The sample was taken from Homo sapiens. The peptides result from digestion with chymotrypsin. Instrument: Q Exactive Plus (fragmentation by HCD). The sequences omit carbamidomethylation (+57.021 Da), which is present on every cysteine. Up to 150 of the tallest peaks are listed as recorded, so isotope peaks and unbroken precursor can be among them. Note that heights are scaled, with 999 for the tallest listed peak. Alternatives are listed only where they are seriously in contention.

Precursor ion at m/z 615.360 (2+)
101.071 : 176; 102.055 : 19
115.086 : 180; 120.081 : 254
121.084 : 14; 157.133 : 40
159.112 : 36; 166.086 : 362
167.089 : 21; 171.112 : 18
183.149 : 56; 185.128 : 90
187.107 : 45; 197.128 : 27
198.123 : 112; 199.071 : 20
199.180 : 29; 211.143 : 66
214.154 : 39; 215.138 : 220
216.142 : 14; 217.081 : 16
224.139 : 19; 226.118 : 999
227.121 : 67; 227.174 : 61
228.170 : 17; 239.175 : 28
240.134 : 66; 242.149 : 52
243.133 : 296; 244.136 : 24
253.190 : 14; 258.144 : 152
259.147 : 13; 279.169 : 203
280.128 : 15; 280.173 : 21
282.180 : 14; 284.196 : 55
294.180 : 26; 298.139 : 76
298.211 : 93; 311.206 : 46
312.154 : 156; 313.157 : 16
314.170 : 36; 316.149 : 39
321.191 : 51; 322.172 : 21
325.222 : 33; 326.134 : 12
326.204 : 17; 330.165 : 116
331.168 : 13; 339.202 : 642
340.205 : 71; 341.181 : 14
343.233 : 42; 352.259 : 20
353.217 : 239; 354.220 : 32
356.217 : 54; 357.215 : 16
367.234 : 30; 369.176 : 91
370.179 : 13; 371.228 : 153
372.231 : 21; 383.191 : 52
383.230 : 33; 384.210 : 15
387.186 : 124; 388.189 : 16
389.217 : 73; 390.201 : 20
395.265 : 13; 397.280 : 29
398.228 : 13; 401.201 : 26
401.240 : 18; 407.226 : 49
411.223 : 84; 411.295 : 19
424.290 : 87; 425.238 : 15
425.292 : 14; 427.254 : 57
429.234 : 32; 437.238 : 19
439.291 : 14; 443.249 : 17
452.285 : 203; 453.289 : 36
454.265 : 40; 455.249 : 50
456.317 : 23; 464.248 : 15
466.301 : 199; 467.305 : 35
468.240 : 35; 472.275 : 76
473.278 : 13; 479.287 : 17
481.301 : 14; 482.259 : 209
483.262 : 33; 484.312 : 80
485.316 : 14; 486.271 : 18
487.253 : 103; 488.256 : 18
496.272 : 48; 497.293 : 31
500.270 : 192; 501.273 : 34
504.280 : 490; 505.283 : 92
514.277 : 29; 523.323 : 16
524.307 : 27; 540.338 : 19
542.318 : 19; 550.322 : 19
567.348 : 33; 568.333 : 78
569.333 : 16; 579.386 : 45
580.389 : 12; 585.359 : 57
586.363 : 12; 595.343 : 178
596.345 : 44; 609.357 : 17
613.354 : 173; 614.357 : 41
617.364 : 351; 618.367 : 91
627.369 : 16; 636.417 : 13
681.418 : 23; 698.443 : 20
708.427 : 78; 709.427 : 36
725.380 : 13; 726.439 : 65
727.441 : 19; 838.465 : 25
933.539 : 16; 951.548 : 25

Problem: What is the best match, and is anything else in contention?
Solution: LESVAILPQLF (99%)

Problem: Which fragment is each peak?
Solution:
339.202 int. LPQ
504.280 y4
166.086 y1
617.364 y5
243.133 b2
120.081 immonium F
215.138 a2
482.259 b5-H2O
452.285 int. ILPQ
279.169 y2
500.270 b5
595.343 b6-H2O
101.071 immonium Q
613.354 b6
312.154 b3-H2O
371.228 int. SVAI
258.144 int. SVA
387.186 int. ESVA
330.165 b3
487.253 y4-NH3
298.211 int. AIL
505.283 y4 13C
618.367 y5 13C
411.223 b4-H2O
708.427 b7-H2O
472.275 a5
298.139 int. ESV-H2O
389.217 y3-H2O
340.205 int. LPQ 13C
240.134 int. SVA-H2O
726.439 b7
585.359 a6
284.196 int. VAI
407.226 y3
596.345 b6-H2O 13C
614.357 b6 13C
316.149 int. ESV
453.289 int. ILPQ 13C
709.427 b7-H2O 13C
501.273 b5 13C
483.262 b5-H2O 13C
429.234 b4
397.280 int. VAIL
951.548 b9
244.136 b2 13C
167.089 y1 13C
372.231 int. SVAI 13C
280.173 y2 13C
698.443 a7
390.201 y3-NH3
102.055 immonium E
727.441 b7 13C
486.271 y4-H2O
401.240 a4
488.256 y4-NH3 13C
388.189 int. ESVA 13C
313.157 b3-H2O 13C
933.539 b9-H2O
216.142 a2 13C
121.084 immonium F 13C
473.278 a5 13C
331.168 b3 13C
395.265 int. AILP
259.147 int. SVA 13C
586.363 a6 13C